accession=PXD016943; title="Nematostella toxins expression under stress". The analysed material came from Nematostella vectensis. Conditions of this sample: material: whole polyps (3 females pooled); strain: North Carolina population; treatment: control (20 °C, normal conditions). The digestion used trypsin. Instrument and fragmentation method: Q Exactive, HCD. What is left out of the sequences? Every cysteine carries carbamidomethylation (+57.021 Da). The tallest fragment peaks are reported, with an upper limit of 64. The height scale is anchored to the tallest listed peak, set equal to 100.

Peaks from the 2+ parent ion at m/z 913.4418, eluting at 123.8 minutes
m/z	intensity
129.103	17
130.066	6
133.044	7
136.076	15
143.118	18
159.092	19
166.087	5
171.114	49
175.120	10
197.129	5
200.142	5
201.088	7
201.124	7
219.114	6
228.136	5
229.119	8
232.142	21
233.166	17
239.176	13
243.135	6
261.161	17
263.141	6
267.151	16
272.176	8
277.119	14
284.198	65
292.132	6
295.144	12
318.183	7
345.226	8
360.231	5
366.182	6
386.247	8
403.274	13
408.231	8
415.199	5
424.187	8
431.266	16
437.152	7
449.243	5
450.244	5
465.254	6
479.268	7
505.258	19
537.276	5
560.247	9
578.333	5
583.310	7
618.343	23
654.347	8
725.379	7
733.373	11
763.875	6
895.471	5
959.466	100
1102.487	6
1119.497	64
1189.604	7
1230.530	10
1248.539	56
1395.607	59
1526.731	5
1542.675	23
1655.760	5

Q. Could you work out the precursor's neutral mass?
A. Applying (m/z − 1.00728) × 2 yields 1824.869 Da.

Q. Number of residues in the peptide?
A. Peptide length = 15 residues.

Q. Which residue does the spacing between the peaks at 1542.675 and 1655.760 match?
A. Gap of 113.085 observed, consistent with residue mass 113.084 for leucine or isoleucine (L/I).

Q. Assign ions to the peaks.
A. {"imm(C(cam))": 133.044, "a2+": 143.118, "b2+": 171.114, "y1+": 175.120, "int. DI-CO": 201.124, "int. DI": 229.119, "y2+": 232.142, "int. LF-CO": 233.166, "int. LF": 261.161, "int. FF-CO": 267.151, "int. FE": 277.119, "b3+": 284.198, "int. FF": 295.144, "y3+": 345.226, "int. VLF": 360.231, "a4+": 403.274, "int. LFF": 408.231, "int. FFE": 424.187, "b4+": 431.266, "int. FEC": 437.152, "y4+": 505.258, "int. LFFE": 537.276, "y9++": 560.247, "b5+": 578.333, "y5+": 618.343, "y6+": 733.373, "y8+": 959.466, "y9+": 1119.497, "y10-H2O+": 1230.530, "y10+": 1248.539, "y11+": 1395.607, "y12+": 1542.675, "y13+": 1655.760}

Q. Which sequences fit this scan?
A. AVLFFECPEDICIGR - 0.99